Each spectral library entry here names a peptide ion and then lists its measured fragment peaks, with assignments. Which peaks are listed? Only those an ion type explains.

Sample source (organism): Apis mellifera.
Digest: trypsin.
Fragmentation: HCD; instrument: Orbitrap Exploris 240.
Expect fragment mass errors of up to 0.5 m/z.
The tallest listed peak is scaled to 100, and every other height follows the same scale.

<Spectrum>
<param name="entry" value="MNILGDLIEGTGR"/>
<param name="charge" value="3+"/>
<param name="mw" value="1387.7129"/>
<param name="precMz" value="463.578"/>
<mzs>175.2 232.2 246.2 333.3 341.2 359.2 390.3 391.2 501.3 519.3 520.3</mzs>
<intensities>38 20 61 29 20 46 88 27 27 100 29</intensities>
<ion>"y1" "y2" "b2" "y3" "b3-H2O" "b3" "y4" "y4 M+1" "y5-H2O or a5" "y5" "y5 M+1"</ion>
</Spectrum>
Probability: 0.99

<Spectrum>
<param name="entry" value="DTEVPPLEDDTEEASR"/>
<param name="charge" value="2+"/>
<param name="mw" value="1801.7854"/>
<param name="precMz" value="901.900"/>
<mzs>175.2 189.2 199.2 217.1 244.2 245.1 328.2 333.3 346.2 427.3 462.3 631.4 679.8 692.4 693.4 807.5 808.4 922.5 923.5 1051.6 1052.5 1164.6 1165.6 1261.7 1262.7 1340.7 1341.7 1358.7 1359.7</mzs>
<intensities>11 16 67 27 9 16 100 16 52 8 13 14 57 34 10 21 10 20 8 32 16 18 9 34 27 9 12 97 85</intensities>
<ion>"y1" "a2" "b2-H2O" "b2" "y2-H2O" "y2-NH3" "b3-H2O" "y3" "b3" "b4-H2O" "y4" "y11 2+" "y12 2+" "y6" "y6 M+1" "y7" "y7 M+1" "y8" "y8 M+1" "y9" "y9 M+1" "y10" "y10 M+1" "y11" "y11 M+1" "y12-H2O" "b12" "y12" "y12 M+1"</ion>
</Spectrum>
Probability: 0.99